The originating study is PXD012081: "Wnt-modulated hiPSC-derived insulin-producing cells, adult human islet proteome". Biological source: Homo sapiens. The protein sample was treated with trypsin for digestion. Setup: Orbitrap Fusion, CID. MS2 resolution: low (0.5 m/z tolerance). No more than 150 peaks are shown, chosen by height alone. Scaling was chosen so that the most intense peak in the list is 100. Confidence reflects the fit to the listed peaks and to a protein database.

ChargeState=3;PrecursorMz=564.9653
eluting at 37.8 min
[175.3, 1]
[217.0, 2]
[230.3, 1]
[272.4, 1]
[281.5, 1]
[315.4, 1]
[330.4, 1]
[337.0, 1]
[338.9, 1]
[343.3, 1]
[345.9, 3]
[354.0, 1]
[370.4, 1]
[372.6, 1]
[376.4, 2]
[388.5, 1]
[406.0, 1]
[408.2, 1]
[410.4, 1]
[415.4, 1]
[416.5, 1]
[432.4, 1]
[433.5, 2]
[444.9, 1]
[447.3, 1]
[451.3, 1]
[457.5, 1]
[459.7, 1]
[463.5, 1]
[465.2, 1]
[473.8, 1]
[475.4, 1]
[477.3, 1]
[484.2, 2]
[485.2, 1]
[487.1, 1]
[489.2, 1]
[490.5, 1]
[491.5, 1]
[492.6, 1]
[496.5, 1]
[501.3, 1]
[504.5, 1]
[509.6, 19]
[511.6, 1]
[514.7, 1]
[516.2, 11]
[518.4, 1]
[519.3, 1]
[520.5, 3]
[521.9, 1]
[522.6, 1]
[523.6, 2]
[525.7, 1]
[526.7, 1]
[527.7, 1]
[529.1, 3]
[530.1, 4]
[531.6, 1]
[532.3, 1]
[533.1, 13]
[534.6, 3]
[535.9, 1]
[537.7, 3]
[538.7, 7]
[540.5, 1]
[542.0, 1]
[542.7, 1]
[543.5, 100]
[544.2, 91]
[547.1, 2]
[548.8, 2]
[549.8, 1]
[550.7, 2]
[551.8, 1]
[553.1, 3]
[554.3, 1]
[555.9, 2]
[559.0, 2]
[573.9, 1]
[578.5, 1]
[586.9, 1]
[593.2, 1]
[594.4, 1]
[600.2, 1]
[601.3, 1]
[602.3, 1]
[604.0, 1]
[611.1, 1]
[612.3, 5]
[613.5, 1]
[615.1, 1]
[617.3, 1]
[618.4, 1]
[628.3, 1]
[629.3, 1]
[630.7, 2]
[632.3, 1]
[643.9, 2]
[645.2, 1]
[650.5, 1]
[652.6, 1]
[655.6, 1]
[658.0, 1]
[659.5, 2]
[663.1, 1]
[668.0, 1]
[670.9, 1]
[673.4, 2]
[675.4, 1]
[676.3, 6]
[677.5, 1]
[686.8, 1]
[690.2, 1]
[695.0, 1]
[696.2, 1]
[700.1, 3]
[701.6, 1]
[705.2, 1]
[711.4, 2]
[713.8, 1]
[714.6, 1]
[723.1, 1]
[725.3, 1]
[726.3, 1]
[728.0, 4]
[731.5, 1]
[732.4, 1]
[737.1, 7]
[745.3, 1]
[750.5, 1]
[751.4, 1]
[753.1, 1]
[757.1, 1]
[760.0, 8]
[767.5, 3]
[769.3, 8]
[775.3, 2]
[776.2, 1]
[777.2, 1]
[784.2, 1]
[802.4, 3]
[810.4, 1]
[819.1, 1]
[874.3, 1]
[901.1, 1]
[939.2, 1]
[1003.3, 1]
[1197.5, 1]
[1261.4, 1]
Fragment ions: y5++ = 345.9, y8++ = 509.6, a3 = 533.1, b3-H2O or y4-H2O = 543.5, y4-NH3 = 544.2, b4 = 676.3, b4 isotope = 677.5, b11++ = 760.0, b5 = 775.3, b5 isotope = 776.2, y6-NH3 = 802.4
Peptide matches:
* (tmt)-LM(ox)ADVVEEETRR (confidence 95%)
Modifications: a TMT 6/10/11-plex tag on the N-terminus and oxidation on M2; Molecular formula: C67[13C]4H122N19[15N]O25S; Calculated mass: 1691.8715 Da; Intensity explained: 59%; Cleavages seen: 4 of 11; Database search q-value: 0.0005; Measured neutral mass: 1691.874 Da